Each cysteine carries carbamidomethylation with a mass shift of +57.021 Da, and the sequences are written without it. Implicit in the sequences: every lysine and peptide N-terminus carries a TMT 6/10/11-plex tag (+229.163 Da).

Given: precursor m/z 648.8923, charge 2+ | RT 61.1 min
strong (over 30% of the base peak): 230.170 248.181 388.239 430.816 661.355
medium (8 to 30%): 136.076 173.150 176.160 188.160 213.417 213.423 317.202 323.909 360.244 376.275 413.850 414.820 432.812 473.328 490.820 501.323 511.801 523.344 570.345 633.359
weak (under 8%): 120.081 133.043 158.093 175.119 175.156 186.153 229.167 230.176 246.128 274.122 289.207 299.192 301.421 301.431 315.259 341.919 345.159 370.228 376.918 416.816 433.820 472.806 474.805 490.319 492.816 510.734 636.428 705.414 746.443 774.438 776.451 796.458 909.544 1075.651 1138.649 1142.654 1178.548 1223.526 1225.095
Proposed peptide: SALCIFK 99%
Formula: C54[13C]8H103N11[15N]2O14S; Calculated mass: 1295.7677 Da; Share of listed intensity explained: 49%; Backbone bonds with an ion: 6 of 6; Protein: Ubiquitin-protein ligase E3B (Ube3b, Q9ES34); Protein positions: 72-78; Measured neutral mass: 1295.770 Da
Peak identities: 230.170 intact tag, 661.355 b4, 388.239 b2, 376.275 y1, 523.344 y2, 317.202 b1, 501.323 b3, 633.359 a4, 360.244 a2, 473.328 a3, 289.207 a1, 636.428 y3, 774.438 b5, 796.458 y4, 120.081 imm(F), 746.443 a5, 133.043 imm(C(cam)), 345.159 int. ALC, 909.544 y5, 370.228 b2-H2O

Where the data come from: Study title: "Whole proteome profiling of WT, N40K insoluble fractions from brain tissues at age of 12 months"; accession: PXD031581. Taxon: Mus musculus. The digestion used trypsin. Data were collected with HCD fragmentation on Q Exactive HF.